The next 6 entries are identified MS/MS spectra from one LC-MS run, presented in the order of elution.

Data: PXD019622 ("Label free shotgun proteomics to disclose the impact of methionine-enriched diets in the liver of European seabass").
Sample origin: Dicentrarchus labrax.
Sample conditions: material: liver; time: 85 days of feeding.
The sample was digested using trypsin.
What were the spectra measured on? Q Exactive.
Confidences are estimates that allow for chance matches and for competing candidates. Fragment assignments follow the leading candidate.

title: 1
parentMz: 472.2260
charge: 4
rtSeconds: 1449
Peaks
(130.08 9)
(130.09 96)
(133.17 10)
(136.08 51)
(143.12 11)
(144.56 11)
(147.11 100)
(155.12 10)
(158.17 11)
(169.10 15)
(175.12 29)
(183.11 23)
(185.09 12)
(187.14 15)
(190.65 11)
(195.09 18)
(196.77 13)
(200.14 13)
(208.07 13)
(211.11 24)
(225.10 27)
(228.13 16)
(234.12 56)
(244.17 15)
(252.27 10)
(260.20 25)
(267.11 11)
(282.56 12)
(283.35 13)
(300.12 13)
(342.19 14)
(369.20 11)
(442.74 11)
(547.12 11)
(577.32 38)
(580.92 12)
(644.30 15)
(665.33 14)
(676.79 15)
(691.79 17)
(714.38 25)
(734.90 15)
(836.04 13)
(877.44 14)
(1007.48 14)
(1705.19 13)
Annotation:
  147.11 y1 +K
  260.20 y2 +I
  577.32 y5 +SET
  714.38 y6 +H
  877.44 y7 +Y
  644.30 y11(2+)
  228.13 b2 +LN
  130.09 y1-17
  211.11 b2-17
  200.14 a2
  195.09 internal-HG
  225.10 internal-SH
  267.11 internal-HE
  136.08 imm(Y)
Proposed peptide: LNFSHGSHEYHSETIK (90%)
Elemental formula: C83H120N24O27 | Matched intensity: 50% | Cleavages seen: 7 of 15 | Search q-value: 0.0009 | Protein match: Pyruvate kinase (pkma, A0A8C4EPV1)

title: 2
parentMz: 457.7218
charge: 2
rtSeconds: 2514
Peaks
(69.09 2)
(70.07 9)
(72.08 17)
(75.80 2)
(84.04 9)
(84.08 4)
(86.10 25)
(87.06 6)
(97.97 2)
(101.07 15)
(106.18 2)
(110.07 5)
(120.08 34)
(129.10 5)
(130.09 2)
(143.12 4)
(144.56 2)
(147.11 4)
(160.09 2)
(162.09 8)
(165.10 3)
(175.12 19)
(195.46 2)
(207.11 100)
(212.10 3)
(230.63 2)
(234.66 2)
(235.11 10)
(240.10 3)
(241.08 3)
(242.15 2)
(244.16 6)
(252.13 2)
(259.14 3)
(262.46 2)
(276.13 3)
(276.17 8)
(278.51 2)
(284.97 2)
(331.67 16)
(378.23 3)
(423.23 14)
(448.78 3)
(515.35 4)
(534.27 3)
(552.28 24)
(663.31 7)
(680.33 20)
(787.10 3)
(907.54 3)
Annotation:
  175.12 y1 +R
  276.17 y2 +T
  423.23 y3 +F
  552.28 y4 +E
  680.33 y5 +Q
  235.11 b2 +SF
  259.14 y2-17
  534.27 y4-18
  663.31 y5-17
  331.67 y5-18(2+)
  207.11 a2
  276.13 internal-FQ
  84.04 imm(E-18)
  101.07 imm(Q)
  120.08 imm(F)
Proposed peptide: SFQEFTR (99%)
Elemental formula: C41H59N11O13 | Matched intensity: 65% | Cleavages seen: 5 of 6 | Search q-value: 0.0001 | Protein match: acetyl-CoA carboxylase (acaca, A0A8C4HG19)

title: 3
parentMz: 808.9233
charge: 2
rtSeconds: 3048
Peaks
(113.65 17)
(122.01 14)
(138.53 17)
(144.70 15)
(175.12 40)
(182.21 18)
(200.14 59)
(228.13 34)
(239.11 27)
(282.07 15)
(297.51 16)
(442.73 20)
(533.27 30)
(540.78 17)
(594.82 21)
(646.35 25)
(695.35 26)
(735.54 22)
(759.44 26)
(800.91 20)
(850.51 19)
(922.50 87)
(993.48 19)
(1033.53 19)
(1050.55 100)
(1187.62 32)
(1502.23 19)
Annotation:
  175.12 y1 +R
  533.27 y5
  646.35 y6 +L
  759.44 y7 +L
  922.50 y8 +Y
  1050.55 y9 +Q
  1187.62 y10 +H
  228.13 b2 +NL
  695.35 b6
  1033.53 y9-17
  200.14 a2
  239.11 internal-TH
Proposed peptide: NLTTHQYLLSEAAR (99%)
Elemental formula: C70H113N21O23 | Matched intensity: 65% | Cleavages seen: 8 of 13 | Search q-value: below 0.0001 | Protein match: Constitutive coactivator of PPAR-gamma-like protein 2 (fam120c, A0A8P4GN28)

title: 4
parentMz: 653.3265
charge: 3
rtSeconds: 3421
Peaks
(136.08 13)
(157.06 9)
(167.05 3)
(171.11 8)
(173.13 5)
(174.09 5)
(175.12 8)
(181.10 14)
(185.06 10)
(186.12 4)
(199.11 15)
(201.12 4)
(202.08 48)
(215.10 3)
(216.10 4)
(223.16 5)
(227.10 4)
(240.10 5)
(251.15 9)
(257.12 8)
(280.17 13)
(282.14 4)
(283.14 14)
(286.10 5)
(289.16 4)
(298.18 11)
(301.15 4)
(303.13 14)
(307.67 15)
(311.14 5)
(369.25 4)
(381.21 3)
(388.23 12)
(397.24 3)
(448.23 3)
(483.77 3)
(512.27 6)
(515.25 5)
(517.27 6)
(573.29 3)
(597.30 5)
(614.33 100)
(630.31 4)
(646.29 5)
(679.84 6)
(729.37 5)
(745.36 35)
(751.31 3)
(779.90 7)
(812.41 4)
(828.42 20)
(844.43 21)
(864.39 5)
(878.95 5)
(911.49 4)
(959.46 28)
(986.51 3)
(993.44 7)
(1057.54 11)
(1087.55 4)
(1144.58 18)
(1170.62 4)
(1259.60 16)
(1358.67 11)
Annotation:
  175.12 y1 +R
  289.16 y2 +N
  388.23 y3 +V
  517.27 y4 +E
  614.33 y5 +P
  307.67 y5(2+)
  745.36 y6 +M
  844.43 y7 +V
  959.46 y8 +D
  1087.55 y9 +K
  1144.58 y10 +G
  1259.60 y11 +D
  630.31 y11(2+)
  1358.67 y12 +V
  679.84 y12(2+)
  729.37 y13(2+) +V
  779.90 y14(2+) +T
  828.42 y15(2+) +P
  878.95 y16(2+) +T
  202.08 b2 +SN
  303.13 b3 +T
  597.30 y5-17
  185.06 b2-17
  286.10 b3-17
  174.09 a2
  171.11 internal-TP-28
  173.13 internal-TV-28
  181.10 internal-TP-18
  186.12 internal-GK
  199.11 internal-TP
  201.12 internal-TV
  215.10 internal-VD
  216.10 internal-NT
  227.10 internal-PE
  280.17 internal-PTV-18
  298.18 internal-PTV
  301.15 internal-DGK
  397.24 internal-PTVV
  512.27 internal-PTVVD
Proposed peptide: SNTPTVVDGKDVMPEVNR (99%)
Elemental formula: C81H136N24O30S | Matched intensity: 78% | Cleavages seen: 16 of 17 | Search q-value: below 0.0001 | Protein match: Glucose-6-phosphate isomerase (gpia, A0A8C4GXS2)

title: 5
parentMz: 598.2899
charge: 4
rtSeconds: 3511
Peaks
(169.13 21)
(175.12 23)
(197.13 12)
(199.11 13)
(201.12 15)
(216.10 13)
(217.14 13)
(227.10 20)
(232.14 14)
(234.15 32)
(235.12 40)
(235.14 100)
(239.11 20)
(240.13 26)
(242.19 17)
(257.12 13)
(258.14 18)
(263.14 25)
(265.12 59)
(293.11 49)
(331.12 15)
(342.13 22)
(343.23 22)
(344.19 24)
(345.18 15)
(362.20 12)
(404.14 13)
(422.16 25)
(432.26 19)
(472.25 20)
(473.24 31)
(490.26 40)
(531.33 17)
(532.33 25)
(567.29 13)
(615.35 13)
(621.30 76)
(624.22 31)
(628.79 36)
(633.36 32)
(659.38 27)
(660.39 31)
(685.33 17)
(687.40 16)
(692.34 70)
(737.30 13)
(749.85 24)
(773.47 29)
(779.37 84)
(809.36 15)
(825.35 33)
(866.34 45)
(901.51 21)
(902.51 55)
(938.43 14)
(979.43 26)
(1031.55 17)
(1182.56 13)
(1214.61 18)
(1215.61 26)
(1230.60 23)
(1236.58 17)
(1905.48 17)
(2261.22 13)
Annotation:
  234.15 y2 +SK
  362.20 y3 +Q
  490.26 y4 +Q
  621.30 y5 +M
  692.34 y6 +A
  779.37 y7 +S
  263.14 b2 +VY
  633.36 b5 +EKL
  628.79 b11(2+)
  685.33 b12(2+) +L
  749.85 b13(2+) +E
  344.19 y3-18
  345.18 y3-17
  472.25 y4-18
  473.24 y4-17
  615.35 b5-18
  235.14 a2
  624.22 internal-PC[Carbamidomethyl]HGGD
Proposed peptide: VYEKLPC[Carbamidomethyl]HGGDLELSAMQQSK (99%)
Elemental formula: C102H164N28O34S2 | Matched intensity: 40% | Cleavages seen: 11 of 20 | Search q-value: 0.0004

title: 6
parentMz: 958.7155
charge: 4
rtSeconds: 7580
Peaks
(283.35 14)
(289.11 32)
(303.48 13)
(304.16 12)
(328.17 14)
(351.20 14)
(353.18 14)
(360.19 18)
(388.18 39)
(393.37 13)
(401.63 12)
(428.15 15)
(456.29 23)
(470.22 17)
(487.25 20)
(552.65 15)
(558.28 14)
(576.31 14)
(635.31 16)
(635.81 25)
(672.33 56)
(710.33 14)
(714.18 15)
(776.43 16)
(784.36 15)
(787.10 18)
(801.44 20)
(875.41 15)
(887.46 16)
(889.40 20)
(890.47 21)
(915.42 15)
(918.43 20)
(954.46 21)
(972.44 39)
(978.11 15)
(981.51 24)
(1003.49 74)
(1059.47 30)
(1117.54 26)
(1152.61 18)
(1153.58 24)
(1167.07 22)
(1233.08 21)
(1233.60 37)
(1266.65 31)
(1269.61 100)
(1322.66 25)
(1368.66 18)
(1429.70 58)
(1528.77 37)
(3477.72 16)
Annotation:
  672.33 y6
  915.42 y8 +DQ
  972.44 y9 +G
  1059.47 y10 +S
  1269.61 y12 +PI
  635.31 y12(2+)
  918.43 b17(2+)
  1003.49 b19(2+) +AV
  1117.54 b21(2+) +PM
  1167.07 b22(2+) +V
  954.46 precursor-17(4+)
  328.17 internal-VPM
  470.22 internal-PISGD
  558.28 internal-PMVMV
Proposed peptide: AFITHAGSHGLFEGLC[Carbamidomethyl]HAVPMVMVPISGDQPDNAQK (90%)
Elemental formula: C168H259N47O50S3 | Matched intensity: 37% | Cleavages seen: 9 of 35 | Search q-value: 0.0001 | Protein match: glucuronosyltransferase (LOC127363941, A0A8P4GFE8)